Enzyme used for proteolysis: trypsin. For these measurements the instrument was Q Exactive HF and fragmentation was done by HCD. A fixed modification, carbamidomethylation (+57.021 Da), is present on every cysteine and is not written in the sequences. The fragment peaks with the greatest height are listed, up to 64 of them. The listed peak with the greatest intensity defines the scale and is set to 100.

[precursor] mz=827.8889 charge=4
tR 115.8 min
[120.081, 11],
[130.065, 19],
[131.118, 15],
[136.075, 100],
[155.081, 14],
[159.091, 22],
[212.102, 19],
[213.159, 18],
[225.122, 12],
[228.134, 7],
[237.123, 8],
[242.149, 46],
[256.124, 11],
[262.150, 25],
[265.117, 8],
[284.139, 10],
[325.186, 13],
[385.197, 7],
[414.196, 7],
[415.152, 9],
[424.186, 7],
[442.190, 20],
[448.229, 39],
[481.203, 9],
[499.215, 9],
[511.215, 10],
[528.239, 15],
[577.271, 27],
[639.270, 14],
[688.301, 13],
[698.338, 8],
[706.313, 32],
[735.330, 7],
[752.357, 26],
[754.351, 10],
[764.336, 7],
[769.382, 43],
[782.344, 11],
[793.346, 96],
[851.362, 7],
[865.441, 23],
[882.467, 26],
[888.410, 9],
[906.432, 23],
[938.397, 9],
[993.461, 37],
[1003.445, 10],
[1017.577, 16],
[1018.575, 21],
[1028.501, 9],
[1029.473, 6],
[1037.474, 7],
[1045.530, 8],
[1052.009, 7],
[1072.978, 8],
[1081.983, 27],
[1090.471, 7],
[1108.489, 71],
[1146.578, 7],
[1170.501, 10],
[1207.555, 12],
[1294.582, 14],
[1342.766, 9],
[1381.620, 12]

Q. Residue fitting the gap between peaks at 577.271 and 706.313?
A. The gap comes to 129.042. The residue that fits is glutamate (E), residue mass 129.043.

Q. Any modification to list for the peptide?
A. No, none to report.

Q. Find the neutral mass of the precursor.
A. It is 3307.526 Da, since (m/z − 1.00728) × 4 gives that value.

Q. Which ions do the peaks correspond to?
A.
262.150: y2 +RS
448.229: y3 +W
577.271: y4 +E
706.313: y5 +E
793.346: y6 +S
906.432: y7 +L
993.461: y8 +S
1108.489: y9 +D
1207.555: y10 +V
1294.582: y11 +S
1381.620: y12 +S
1081.983: y20(2+)
242.149: b2 +IQ
698.338: b6
769.382: b7 +A
882.467: b8 +L
1045.530: b9 +Y
1146.578: b10 +T
688.301: y5-18
1090.471: y9-18
1072.978: y20-18(2+)
225.122: b2-17
752.357: b7-17
865.441: b8-17
1028.501: b9-17
155.081: int. PG
228.134: int. IN
237.123: int. YT-28
265.117: int. YT
284.139: int. PW
414.196: int. DNAL
442.190: int. PGTGE
499.215: int. PGTGEG
136.075: immonium Y
159.091: immonium W

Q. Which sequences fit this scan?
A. IQINDNALYTPGTGEGPWSSVDSLSEEWRS
Match probability: 99%

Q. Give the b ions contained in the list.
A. b2, b6, b7, b8, b9 and b10.

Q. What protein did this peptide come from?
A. 56 kDa early-staged encapsulation-inducing protein (enp-2, Q9Y1W6), residues 70 to 99 (shared; other genes: 1).